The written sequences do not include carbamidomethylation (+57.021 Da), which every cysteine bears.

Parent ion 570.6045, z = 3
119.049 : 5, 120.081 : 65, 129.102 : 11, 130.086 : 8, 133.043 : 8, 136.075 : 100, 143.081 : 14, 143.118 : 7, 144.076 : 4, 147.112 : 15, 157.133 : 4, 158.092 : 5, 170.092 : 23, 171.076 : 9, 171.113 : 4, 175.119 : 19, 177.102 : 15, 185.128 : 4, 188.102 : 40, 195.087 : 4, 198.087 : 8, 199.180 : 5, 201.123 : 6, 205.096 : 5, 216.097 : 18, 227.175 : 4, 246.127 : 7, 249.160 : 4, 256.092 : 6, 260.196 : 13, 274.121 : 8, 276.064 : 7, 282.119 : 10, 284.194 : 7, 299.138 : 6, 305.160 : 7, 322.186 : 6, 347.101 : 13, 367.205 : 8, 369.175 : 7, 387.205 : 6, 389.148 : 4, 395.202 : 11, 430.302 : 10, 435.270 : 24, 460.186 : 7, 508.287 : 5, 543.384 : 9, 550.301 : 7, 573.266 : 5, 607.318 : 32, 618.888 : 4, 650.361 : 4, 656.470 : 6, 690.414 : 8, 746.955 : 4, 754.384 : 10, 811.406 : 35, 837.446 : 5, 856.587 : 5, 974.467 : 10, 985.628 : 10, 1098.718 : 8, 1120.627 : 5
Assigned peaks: imm(F) at 120.081, imm(C(cam)) at 133.043, imm(Y) at 136.075, y1-NH3 at 158.092, y1 at 175.119, internal GF-CO at 177.102, internal IL-CO at 199.180, internal GF at 205.096, internal IL at 227.175, internal CI-CO at 246.127, internal CI at 274.121, internal DC at 276.064, y2-NH3 at 305.160, y2 at 322.186, b3 at 347.101, internal CIL at 387.205, internal DCI at 389.148, y3 at 435.270, b4 at 460.186, y4 at 550.301, b5 at 573.266, y5 at 607.318, y6 at 754.384, y7 at 811.406, y8 at 974.467
Best match: ADCILYYGFGDIFR
Certainty: high, 99%
Mods: only the fixed ones | Elemental formula: C80H112N18O22S | Calculated monoisotopic mass: 1708.7919 Da | Mass error: -0.2 ppm | Matched intensity: 55% | Cleavages seen: 11 of 13 | From protein: ATP-dependent DNA helicase Q1 (RECQL, P46063) | Protein positions: 412-425 | Protein's organism: Homo sapiens | Order not fixed by the main ion series: A1-C3

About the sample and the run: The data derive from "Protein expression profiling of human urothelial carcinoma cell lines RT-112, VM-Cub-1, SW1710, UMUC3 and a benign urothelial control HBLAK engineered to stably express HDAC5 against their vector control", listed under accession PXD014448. Origin (species): Homo sapiens. The sample: strain: VM-CUB-1; material: cultured cells; genotype: HDAC5 overexpression (lentiviral); health: urothelial carcinoma; medium: DMEM GlutaMAX with 10% fetal calf serum. The digesting enzyme was trypsin. Instrument: Q Exactive; fragmentation: HCD.